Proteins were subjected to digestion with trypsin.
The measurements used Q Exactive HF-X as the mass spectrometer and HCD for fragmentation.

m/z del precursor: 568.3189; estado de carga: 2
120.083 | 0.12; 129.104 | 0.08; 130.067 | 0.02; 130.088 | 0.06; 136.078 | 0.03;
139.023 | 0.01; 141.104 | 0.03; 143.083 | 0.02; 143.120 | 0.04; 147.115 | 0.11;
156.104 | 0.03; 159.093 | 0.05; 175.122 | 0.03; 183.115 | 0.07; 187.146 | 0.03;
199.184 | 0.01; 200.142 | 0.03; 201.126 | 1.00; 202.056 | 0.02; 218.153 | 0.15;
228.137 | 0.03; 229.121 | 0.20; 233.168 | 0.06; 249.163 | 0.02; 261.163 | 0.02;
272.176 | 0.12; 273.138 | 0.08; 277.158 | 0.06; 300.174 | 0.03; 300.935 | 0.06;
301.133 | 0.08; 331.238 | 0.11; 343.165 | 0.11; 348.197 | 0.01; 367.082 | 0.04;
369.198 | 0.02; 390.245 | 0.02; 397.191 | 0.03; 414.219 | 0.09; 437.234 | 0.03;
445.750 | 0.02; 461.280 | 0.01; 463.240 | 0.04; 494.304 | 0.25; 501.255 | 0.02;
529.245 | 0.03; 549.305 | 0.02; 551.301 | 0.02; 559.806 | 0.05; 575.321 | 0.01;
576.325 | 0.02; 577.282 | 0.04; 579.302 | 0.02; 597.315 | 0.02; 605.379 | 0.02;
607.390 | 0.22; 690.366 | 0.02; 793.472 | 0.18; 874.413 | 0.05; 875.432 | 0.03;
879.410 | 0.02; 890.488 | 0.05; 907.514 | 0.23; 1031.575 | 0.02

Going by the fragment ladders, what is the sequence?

In neutral form, the 2+ precursor at m/z 568.3189 has a mass of 1134.623 Da.

The y ladder begins at 19.018 (water plus a proton) and is read from the C-terminus:
y1 147.115: +128.097 = K
y2 218.153: +71.038 = A
y3 331.238: +113.085 = L/I
y4 494.304: +163.066 = Y
y5 607.390: +113.086 = L/I
y6 793.472: +186.082 = W
y7 907.514: +114.042 = N
Step from the final y ion to the whole peptide (MH+): 228.12 = tentatively D + L/I, or E + V, order unknown

b ladder, starting at 1.007 for a proton, read from the N-terminus:
b2 229.121: +228.114 = tentatively D + L/I, or E + V, order unknown
b3 343.165: +114.044 = N
b4 529.245: +186.080 = W

Result: {228.114}NWLYLAK, incomplete where a mass is shown. L stands for leucine or isoleucine, which have the same mass.

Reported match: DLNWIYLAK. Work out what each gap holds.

Gap 228.114 -> DL (228.111)
Total: 1134.607 Da calculated, 1134.623 Da from the precursor.

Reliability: 0.99
Explained peaks:
147.115 → y1 +K
218.153 → y2 +A
331.238 → y3 +L
494.304 → y4 +Y
607.390 → y5 +I
793.472 → y6 +W
907.514 → y7 +N
229.121 → b2 +DL
343.165 → b3 +N
529.245 → b4 +W
129.104 → y1-H2O
130.088 → y1-NH3
200.142 → y2-H2O
890.488 → y7-NH3
445.750 → y7-NH3^2+
201.126 → a2
501.255 → a4
559.806 → precursor-NH3^2+
228.137 → int LN
249.163 → int IY-CO
273.138 → int NW-CO
277.158 → int IY
300.174 → int WI
301.133 → int NW
348.197 → int YLA
390.245 → int IYL
414.219 → int LNW
461.280 → int IYLA
463.240 → int WIY
576.325 → int WIYL
577.282 → int NWIY
136.078 → imm(Y)
159.093 → imm(W)